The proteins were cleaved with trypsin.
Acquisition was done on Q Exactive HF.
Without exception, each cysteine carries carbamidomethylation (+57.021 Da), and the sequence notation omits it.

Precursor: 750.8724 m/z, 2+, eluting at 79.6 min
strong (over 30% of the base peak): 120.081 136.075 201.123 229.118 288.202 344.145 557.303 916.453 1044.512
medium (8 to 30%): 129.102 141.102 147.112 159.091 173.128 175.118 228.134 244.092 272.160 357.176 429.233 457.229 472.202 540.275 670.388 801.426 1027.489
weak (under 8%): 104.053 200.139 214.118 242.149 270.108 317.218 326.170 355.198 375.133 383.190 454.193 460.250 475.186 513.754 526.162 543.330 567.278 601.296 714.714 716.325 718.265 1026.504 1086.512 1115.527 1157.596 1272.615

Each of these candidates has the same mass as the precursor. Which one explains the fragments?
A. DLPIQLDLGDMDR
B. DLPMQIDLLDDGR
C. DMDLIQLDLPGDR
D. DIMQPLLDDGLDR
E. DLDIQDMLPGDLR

E (DLDIQDMLPGDLR).

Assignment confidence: 0.99
Annotated peaks: y1 175.118; y2 288.202; y4 460.250; y5 557.303; y6 670.388; y7 801.426; y8 916.453; y9 1044.512; y10 1157.596; y11 1272.615; b2 229.118; b3 344.145; b4 457.229; y5-NH3 540.275; y9-H2O 1026.504; y9-NH3 1027.489; y9-H2O²⁺ 513.754; b5-H2O 567.278; a2 201.123; a4 429.233; internal IQ 242.149; internal QD 244.092; internal PGD 270.108; internal DIQ 357.176; internal QDM 375.133; internal LPGD 383.190; internal DIQD 472.202; imm. M 104.053